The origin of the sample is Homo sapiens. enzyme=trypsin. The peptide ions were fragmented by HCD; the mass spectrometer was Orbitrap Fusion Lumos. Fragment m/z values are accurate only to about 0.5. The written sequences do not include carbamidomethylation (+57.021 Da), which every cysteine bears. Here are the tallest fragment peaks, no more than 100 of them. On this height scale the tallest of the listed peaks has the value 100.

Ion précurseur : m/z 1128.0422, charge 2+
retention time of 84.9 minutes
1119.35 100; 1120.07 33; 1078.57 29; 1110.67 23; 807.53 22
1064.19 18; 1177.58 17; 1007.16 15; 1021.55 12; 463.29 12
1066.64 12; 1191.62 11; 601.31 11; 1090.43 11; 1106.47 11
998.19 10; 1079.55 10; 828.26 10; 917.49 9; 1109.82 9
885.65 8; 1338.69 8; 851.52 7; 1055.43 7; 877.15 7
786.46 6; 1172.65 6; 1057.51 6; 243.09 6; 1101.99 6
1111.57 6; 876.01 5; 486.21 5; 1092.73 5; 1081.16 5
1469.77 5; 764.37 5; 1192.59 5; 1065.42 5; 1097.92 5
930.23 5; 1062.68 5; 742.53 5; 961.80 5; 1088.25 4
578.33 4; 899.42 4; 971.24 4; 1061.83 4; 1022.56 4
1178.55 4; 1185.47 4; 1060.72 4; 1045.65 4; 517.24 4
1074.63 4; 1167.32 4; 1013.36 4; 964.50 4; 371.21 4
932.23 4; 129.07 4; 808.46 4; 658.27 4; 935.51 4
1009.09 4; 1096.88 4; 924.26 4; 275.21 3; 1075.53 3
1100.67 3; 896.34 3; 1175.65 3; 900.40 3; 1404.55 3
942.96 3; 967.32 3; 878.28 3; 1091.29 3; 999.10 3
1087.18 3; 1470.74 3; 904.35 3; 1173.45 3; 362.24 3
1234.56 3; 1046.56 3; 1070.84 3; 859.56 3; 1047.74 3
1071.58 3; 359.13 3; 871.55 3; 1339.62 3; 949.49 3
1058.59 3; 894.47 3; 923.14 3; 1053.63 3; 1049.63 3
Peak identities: prec-H2O²⁺ (1119.35), y10 (1078.57), b10 (1177.58), y18²⁺ (1007.16), y9 (1021.55), y4 (463.29), y11 (1191.62), b5 (601.31), y18-H2O²⁺ (998.19), y10+i (1079.55), y15²⁺ (828.26), b8 (917.49), y16²⁺ (885.65), y12 (1338.69), y7 (851.52), b7 (786.46), b2 (243.09), b4 (486.21), y13 (1469.77), y6 (764.37), y11+i (1192.59), y5 (578.33), b8-H2O (899.42), y9+i (1022.56), b10+i (1178.55), y8 (964.50), b3 (371.21), b6 (658.27), y2 (275.21), y17²⁺ (942.96), y13+i (1470.74), y3 (362.24), b11 (1234.56), y12+i (1339.62)
Candidate peptides:
1. NQQDDGKMFIGGLSWDTSKK (confident, 99%)
Modified residues: none; Formula: C97H151N27O33S; Monoisotopic mass: 2254.0688 Da; Explained intensity: 49%; Cleavages seen: 17 of 19; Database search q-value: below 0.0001; Protein match: Heterogeneous nuclear ribonucleoprotein D-like (HNRNPDL, O14979); Location: 143-162; Protein's organism: Homo sapiens; Neutral mass: 2254.070 Da